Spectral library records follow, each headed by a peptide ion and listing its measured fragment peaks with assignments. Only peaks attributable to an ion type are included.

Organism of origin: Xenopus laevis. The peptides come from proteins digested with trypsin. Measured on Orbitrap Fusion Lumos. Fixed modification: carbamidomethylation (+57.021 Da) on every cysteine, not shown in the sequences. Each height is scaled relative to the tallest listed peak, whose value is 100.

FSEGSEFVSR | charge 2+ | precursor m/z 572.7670
```text
102.055 13 <imm. E>
112.087 3 <imm. R-NH3>
120.080 100 <imm. F>
129.112 3 <imm. R>
175.119 15 <y1>
207.112 37 <a2>
217.097 13 <b2-H2O>
235.108 18 <b2>
262.150 13 <y2>
274.102 4 <int. SEG>
346.140 9 <b3-H2O>
361.219 5 <y3>
508.286 8 <y4>
637.337 5 <y5>
724.363 6 <y6>
781.384 21 <y7>
910.429 17 <y8>
997.459 9 <y9>
```
Confidence: 99%

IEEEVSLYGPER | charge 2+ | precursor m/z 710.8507
```text
102.055 15 <imm. E>
136.075 6 <imm. Y>
159.113 82 <int. VS-CO>
175.119 58 <y1>
183.113 4 <int. SL-H2O>
187.108 28 <int. VS>
201.123 27 <int. SL>
215.139 90 <a2>
227.102 4 <int. PE>
229.118 15 <int. EV>
231.097 13 <int. EE-CO>
241.082 23 <int. EE-H2O>
243.134 100 <b2>
259.092 33 <int. EE>
340.149 6 <int. EEV-H2O>
358.161 11 <int. EEV>
370.124 11 <int. EEE-H2O>
372.177 18 <b3>
384.189 5 <y3-NH3>
388.136 22 <int. EEE>
401.213 9 <y3>
441.206 10 <y4-NH3>
458.236 42 <y4>
501.218 13 <b4>
621.299 31 <y5>
734.384 11 <y6>
821.415 55 <y7>
920.481 19 <y8>
1049.517 12 <y9>
1178.563 24 <y10>
```
Confidence: 99%